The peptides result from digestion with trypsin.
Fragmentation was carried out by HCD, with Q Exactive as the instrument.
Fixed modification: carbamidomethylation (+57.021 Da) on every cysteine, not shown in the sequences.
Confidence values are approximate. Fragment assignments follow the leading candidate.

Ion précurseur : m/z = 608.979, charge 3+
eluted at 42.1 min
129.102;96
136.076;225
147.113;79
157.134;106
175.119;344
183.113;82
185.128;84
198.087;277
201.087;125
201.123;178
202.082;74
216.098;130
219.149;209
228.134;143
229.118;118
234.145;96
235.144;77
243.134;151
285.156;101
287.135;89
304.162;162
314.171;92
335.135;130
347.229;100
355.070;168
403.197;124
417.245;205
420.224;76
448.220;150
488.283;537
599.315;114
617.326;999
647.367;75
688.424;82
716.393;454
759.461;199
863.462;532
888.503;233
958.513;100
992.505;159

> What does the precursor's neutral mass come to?
That works out to 1823.915 Da: (m/z − 1.00728) × 3.

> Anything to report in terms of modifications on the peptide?
None.

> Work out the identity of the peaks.
175.119 is y1+ +R, 304.162 is y2+ +E, 417.245 is y3+ +I, 488.283 is y4+ +A, 617.326 is y5+ +E, 716.393 is y6+ +V, 863.462 is y7+ +F, 992.505 is y8+ +E, 228.134 is b2+ +LN, 285.156 is b3+ +G, 448.220 is b4+ +Y, 287.135 is y2-NH3+, 599.315 is y5-H2O+, 420.224 is a4+, 157.134 is int AI-CO, 183.113 is int IS-H2O, 185.128 is int AI, 201.087 is int AE, 201.123 is int IS, 202.082 is int SN, 229.118 is int VE, 243.134 is int IE, 314.171 is int EAI, 335.135 is int NGY, 136.076 is imm(Y)

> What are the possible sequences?
LNGYISNAEFVEAIER, probability 99%

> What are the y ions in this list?
y1, y2, y3, y4, y5, y6, y7 and y8.

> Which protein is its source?
Thioredoxin reductase (Cthe_1946, A3DGT5, Acetivibrio thermocellus), residues 92 to 107.

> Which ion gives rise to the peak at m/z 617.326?
Ion y5+ is the peak at m/z 617.326: the last 5 residues (EAIER), charge 1+.